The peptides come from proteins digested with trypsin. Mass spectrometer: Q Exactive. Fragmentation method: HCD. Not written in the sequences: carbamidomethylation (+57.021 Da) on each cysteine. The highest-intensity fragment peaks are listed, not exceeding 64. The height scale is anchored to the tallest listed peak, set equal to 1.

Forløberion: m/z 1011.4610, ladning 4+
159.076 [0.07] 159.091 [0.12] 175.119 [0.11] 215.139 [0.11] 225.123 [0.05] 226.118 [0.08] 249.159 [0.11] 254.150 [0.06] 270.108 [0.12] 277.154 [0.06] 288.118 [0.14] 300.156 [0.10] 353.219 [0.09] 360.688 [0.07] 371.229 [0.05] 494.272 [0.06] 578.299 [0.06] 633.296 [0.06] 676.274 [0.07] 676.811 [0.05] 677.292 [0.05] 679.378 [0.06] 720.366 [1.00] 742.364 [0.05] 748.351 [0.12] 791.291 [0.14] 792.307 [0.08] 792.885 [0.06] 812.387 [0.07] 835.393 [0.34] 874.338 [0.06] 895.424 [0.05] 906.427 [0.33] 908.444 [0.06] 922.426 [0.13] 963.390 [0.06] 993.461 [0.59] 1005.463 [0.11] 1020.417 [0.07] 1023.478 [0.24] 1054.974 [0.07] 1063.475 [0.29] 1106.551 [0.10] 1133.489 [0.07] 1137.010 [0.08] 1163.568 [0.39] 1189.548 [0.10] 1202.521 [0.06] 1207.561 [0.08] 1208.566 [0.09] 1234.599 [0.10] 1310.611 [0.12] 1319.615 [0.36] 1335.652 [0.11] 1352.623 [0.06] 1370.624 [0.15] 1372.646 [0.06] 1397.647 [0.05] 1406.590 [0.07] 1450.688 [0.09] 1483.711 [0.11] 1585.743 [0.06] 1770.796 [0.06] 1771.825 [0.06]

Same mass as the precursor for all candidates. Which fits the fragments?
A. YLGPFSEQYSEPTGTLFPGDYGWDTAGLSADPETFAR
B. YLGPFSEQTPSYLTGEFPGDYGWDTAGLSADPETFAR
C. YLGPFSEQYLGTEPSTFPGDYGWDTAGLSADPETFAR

B, which is YLGPFSEQTPSYLTGEFPGDYGWDTAGLSADPETFAR. The b and y ions that match come to 18 for A, 21 for B and 18 for C.

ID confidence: 0.99
What each peak is:
| m/z | ion |
|---|---|
| 720.37 | y6 |
| 993.46 | y9 |
| 1163.57 | y11 |
| 835.39 | y7 |
| 906.43 | y8 |
| 1063.48 | y20^2 |
| 1023.48 | b9 |
| 1370.62 | b12 |
| 288.12 | TGE internal |
| 922.43 | b8 |
| 270.11 | PGD internal |
| 159.09 | immonium W |
| 249.16 | a2 |
| 1335.65 | y13 |
| 1005.46 | b9-H2O |
| 175.12 | y1 |
| 215.14 | LT internal |
| 1483.71 | b13 |
| 1234.60 | y12 |
| 1106.55 | y10 |
| 1189.55 | b11-H2O |
| 1208.57 | b11 13C |
| 1450.69 | y14 |
| 1137.01 | y21^2 |
| 1207.56 | b11 |
| 360.69 | y6^2 |
| 676.27 | PGDYGW internal |
| 159.08 | TG internal |
| 1352.62 | b12-H2O |
| 578.30 | b5 |
| 494.27 | y4 |
| 277.15 | b2 |